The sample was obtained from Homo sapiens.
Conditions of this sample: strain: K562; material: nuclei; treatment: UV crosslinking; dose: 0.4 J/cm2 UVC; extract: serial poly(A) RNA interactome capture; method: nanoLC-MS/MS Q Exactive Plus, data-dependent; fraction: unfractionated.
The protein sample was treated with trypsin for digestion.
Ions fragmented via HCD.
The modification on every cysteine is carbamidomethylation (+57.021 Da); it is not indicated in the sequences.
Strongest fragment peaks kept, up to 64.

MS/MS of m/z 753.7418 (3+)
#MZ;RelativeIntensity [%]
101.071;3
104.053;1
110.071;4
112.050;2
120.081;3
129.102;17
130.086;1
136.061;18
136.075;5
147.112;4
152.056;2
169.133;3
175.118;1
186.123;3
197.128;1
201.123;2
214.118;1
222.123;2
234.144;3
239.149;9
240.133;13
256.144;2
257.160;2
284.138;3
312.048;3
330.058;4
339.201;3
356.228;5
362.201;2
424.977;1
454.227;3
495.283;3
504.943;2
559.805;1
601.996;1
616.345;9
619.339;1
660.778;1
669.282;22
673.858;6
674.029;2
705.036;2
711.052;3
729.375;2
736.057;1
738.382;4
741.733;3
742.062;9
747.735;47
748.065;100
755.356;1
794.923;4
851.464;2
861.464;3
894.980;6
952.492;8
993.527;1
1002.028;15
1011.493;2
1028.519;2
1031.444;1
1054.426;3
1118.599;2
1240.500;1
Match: QKVDSLLEN(deam)LEKIEKEQSK (confident)
Modifications: deamidation on N9; Formula: C97H167N25O36; Calculated monoisotopic mass: 2258.2006 Da; Intensity explained: 73%; Bonds covered: 16 of 18; Precursor neutral mass: 2258.204 Da; Order not fixed by the main ion series: I13-E14, K15-E16
Peak identities: a1 = 101.071 | b2-H2O^2 = 120.081 | y1-H2O = 129.102 | y1-NH3 = 130.086 | y1 = 147.112 | int(SL) = 201.123 | y2 = 234.144 | b2-H2O = 239.149 | b2-NH3 = 240.133 | b2 = 257.160 | b3-NH3 = 339.201 | b3 = 356.228 | y3 = 362.201 | b4-NH3 = 454.227 | y8^2 = 495.283 | y9^2 = 559.805 | y10^2 = 616.345 | y5 = 619.339 | y11^2 = 673.858 | y18^3 = 711.052 | y12-H2O^2 = 729.375 | y12^2 = 738.382 | p-H2O^3 = 747.735 | p-NH3^3 = 748.065 | y13^2 = 794.923 | y14^2 = 851.464 | y7 = 861.464 | y15^2 = 894.980 | y16^2 = 952.492 | y17^2 = 1002.028 | b9-NH3 = 1011.493 | b9 = 1028.519 | y9 = 1118.599